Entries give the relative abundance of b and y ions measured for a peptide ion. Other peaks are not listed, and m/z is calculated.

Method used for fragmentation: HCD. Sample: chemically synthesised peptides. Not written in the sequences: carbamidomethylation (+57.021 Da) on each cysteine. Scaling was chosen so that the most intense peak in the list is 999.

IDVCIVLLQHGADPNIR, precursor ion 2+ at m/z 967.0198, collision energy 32
BEGIN PEAKS
175.119/70 y1
229.118/50 b2
288.203/10 y2
328.187/70 b3
440.225/10 y8++
488.217/180 b4
499.299/999 y4
560.797/10 y10++
601.301/130 b5
614.326/30 y5
617.339/40 y11++
666.873/30 y12++
685.363/20 y6
700.370/130 b6
723.415/20 y13++
742.384/140 y7
803.430/30 y14++
813.454/80 b7
852.964/40 y15++
879.443/220 y8
926.538/20 b8
1007.502/200 y9
1120.586/190 y10
1191.655/20 b10
1233.670/190 y11
1332.738/160 y12
1434.741/100 b13
1445.822/30 y13
1605.853/20 y14
END PEAKS

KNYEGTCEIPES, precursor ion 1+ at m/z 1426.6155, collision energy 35
BEGIN PEAKS
243.145/90 b2
332.145/310 y3
406.208/130 b3
445.229/60 y4
535.251/250 b4
574.272/40 y5
592.273/110 b5
693.320/210 b6
835.350/160 y7
853.351/260 b7
892.372/10 y8
982.393/909 b8
1095.478/999 b9
1192.530/20 b10
1321.573/50 b11
END PEAKS

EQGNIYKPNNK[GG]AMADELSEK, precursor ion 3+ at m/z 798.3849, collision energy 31
BEGIN PEAKS
147.113/140 y1
258.108/210 b2
276.155/60 y2
315.130/30 b3
363.187/300 y3
396.193/40 y7++
429.173/60 b4
476.271/150 y4
497.232/60 y9++
542.257/60 b5
605.314/210 y5
618.300/110 y10++
675.322/100 y11++
720.341/240 y6
732.343/30 y12++
780.870/999 y13++
791.378/430 y7
844.917/480 y14++
922.419/649 y8
926.449/919 y15++
930.468/90 b8
982.991/300 y16++
993.456/739 y9
1040.012/120 y17++
1044.511/50 b9
1059.500/70 b18++
1068.523/739 y18++
1158.554/80 b10
1235.594/70 y10
1560.732/260 y13
END PEAKS

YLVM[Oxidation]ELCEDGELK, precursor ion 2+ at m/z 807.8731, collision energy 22
BEGIN PEAKS
147.113/90 y1
260.197/140 y2
277.155/609 b2
376.223/200 b3
389.239/20 y3
446.261/120 y4
523.258/140 b4
561.288/80 y5
620.265/210 y10++
652.301/140 b5
669.799/999 y11++
690.330/110 y6
726.341/120 y12++
765.385/160 b6
850.361/400 y7
925.416/40 b7
963.445/260 y8
1054.458/40 b8
1092.488/290 y9
1169.485/50 b9
1226.507/10 b10
1239.523/430 y10
1338.592/270 y11
1355.549/50 b11
1468.633/40 b12
END PEAKS

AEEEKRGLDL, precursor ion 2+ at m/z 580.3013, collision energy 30
BEGIN PEAKS
132.102/200 y1
201.087/500 b2
247.129/160 y2
330.130/110 b3
415.740/80 y7++
457.241/80 b8++
459.172/50 b4
480.261/450 y8++
514.754/999 b9++
544.783/330 y9++
573.336/110 y5
701.430/180 y6
743.368/80 b6
830.473/230 y7
959.516/360 y8
END PEAKS

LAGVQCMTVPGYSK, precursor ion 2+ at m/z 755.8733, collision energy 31
BEGIN PEAKS
147.113/20 y1
185.128/90 b2
234.145/90 y2
242.150/240 b3
341.218/60 b4
397.208/40 y3
454.230/60 y4
469.277/20 b5
551.282/999 y5
585.768/20 y10++
650.351/90 y6
751.398/90 y7
882.439/100 y8
1042.470/190 y9
1170.528/130 y10
1326.618/30 y12
END PEAKS

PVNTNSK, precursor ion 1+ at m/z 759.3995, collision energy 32
BEGIN PEAKS
147.113/140 y1
197.128/470 b2
234.145/240 y2
311.171/609 b3
348.188/519 y3
412.219/400 b4
449.235/739 y4
526.262/290 b5
563.278/999 y5
613.294/210 b6
662.347/300 y6
END PEAKS

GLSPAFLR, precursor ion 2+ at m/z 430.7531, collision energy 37
BEGIN PEAKS
171.113/539 b2
175.119/410 y1
258.145/70 b3
288.203/130 y2
302.184/440 y5++
435.271/549 y3
506.309/999 y4
603.361/839 y5
690.393/430 y6
END PEAKS

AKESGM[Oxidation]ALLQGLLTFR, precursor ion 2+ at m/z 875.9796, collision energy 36
BEGIN PEAKS
175.119/320 y1
200.139/539 b2
322.187/120 y2
329.182/360 b3
416.214/40 b4
423.235/260 y3
473.235/40 b5
536.319/260 y4
620.271/40 b6
649.403/120 y5
691.308/30 b7
706.425/639 y6
804.392/90 b8
834.483/749 y7
840.461/30 y15++
947.567/999 y8
1060.651/679 y9
1131.688/619 y10
1335.745/30 y12
1422.777/130 y13
END PEAKS

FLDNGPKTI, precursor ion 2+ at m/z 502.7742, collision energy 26
BEGIN PEAKS
132.102/100 y1
261.160/270 b2
361.245/20 y3
376.187/100 b3
429.240/30 y8++
437.227/50 b8++
458.297/70 y4
490.230/20 b4
515.319/120 y5
547.251/20 b5
629.362/180 y6
744.389/999 y7
772.399/80 b7
857.473/220 y8
873.446/130 b8
END PEAKS